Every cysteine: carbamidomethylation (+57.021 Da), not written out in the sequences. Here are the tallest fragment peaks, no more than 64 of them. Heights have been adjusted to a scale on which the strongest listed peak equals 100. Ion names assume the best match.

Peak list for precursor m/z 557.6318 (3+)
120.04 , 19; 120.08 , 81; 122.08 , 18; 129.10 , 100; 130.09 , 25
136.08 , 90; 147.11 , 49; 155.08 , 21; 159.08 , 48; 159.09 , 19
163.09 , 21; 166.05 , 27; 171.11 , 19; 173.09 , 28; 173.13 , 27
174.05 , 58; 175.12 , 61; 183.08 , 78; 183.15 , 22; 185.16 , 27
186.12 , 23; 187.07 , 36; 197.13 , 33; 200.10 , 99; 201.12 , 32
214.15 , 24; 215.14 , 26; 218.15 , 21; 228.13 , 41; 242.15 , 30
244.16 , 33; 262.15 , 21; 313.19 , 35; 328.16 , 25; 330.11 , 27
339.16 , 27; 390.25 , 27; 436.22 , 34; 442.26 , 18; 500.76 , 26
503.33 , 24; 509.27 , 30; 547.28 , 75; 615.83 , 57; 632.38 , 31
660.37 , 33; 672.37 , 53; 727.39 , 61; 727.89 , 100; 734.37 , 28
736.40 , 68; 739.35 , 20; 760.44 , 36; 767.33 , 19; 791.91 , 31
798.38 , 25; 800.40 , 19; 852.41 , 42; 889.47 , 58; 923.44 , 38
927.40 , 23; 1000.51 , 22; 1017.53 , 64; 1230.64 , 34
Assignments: y1+ +K 147.11, y3+ +SR 390.25, y4+ +I 503.33, y5+ +E 632.38, y6+ +Q 760.44, y7+ +E 889.47, y8+ +Q 1017.53, y8++ 509.27, y10+ +NV 1230.64, y10++ 615.83, y11++ +I 672.37, y12++ +Q 736.40, b2+ +AQ 200.10, b3+ +Q 328.16, y1-H2O+ 129.10, y1-NH3+ 130.09, y8-NH3+ 1000.51, y8-NH3++ 500.76, y12-H2O++ 727.39, y12-NH3++ 727.89, y13-NH3++ 791.91, b2-NH3+ 183.08, int. IS-CO 173.13, int. IS 201.12, int. QI-CO 214.15, int. IN 228.13, int. QI 242.15
Ranking:
- AQQINVQEQEISRK: 0.99
Calculated monoisotopic mass: 1669.8747 Da; Mass error: -0.7 ppm; Order not fixed by the main ion series: A1-Q2, N5-V6, S12-R13

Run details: Proteins were digested with trypsin. For these spectra the fragmentation method was HCD.